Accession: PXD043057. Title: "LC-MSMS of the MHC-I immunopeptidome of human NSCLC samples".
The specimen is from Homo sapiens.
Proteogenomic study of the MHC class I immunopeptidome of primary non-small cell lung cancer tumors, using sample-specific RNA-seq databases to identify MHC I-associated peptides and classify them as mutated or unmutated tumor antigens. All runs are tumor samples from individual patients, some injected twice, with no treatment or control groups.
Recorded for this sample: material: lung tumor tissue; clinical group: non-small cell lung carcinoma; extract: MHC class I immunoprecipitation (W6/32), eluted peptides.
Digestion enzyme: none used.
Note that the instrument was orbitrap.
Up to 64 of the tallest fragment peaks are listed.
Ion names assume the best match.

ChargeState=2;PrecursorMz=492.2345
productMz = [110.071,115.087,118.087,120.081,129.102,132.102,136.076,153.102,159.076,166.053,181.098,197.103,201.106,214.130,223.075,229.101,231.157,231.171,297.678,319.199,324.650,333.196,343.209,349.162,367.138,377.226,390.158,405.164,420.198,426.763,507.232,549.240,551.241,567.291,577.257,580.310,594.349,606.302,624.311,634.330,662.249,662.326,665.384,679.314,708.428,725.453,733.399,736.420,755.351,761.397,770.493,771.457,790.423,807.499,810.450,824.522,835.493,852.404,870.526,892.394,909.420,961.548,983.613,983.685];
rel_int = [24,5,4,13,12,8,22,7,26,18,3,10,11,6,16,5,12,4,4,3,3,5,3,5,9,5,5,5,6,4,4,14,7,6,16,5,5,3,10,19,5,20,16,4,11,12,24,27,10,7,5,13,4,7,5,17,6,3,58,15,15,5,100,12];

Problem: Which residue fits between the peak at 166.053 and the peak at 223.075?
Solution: Gap: 57.022 | Match: glycine (G) | Residue mass: 57.021

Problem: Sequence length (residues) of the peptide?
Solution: 9 residues in total.

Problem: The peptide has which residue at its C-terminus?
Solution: M, methionine.

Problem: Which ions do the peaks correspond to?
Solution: 136.076 imm Y, 159.076 y2-CH4SO, 166.053 y1, 197.103 b2-NH3, 214.130 b2, 223.075 y2, 549.240 b5, 634.330 a6, 662.326 b6, 733.399 a7, 761.397 b7, 909.420 y8-NH3

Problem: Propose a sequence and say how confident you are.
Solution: GRYDGLVGM[Oxidation]
Confidence: very strong, 99%
Apparently also in the isolation window: MPMGPGHASV, 2+, precursor 492.23. Ions: 118.087 y1, 229.101 b2, 567.291 y6, 624.311 y7, 755.351 y8, 852.404 y9